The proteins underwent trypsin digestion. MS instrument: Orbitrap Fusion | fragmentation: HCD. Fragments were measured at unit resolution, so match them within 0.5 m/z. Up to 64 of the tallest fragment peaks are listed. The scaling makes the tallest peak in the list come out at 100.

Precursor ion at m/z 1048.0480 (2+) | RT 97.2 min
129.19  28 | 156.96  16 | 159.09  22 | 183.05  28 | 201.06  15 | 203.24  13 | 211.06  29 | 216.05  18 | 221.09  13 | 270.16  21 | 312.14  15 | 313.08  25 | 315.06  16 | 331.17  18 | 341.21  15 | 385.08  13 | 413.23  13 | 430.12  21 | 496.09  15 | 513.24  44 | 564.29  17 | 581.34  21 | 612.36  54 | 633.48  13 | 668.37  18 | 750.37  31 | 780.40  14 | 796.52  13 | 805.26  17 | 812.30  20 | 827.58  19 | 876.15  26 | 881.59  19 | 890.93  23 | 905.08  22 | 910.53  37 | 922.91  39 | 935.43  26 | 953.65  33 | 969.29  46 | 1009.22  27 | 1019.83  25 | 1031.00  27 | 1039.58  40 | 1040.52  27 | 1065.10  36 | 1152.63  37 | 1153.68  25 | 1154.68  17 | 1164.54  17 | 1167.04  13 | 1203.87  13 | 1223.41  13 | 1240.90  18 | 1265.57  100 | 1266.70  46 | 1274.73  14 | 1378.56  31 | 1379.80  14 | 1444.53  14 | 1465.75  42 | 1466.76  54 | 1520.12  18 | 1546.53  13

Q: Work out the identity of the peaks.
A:
| m/z | ion |
|---|---|
| 129.19 | y1-H2O |
| 203.24 | b2 |
| 313.08 | b3-H2O |
| 331.17 | b3 |
| 413.23 | b4-NH3 |
| 430.12 | b4 |
| 513.24 | b5-H2O |
| 564.29 | y5-NH3 |
| 581.34 | y5 |
| 612.36 | b6-H2O |
| 633.48 | y11^2+ |
| 668.37 | y6 |
| 796.52 | y7 |
| 812.30 | b8-H2O |
| 910.53 | y8 |
| 1152.63 | y10 |
| 1153.68 | y10 isotope |
| 1265.57 | y11 |
| 1266.70 | y11 isotope |
| 1378.56 | y12 |
| 1465.75 | y13 |

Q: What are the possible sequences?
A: DSQVTVSIILENQSSSFLK, secure

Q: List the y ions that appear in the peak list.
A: y5, y6, y7, y8, y10, y11, y12 and y13.

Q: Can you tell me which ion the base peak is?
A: The ion at m/z 1265.57 is y11, corresponding to the last 11 residues (ILENQSSSFLK), charge 1+.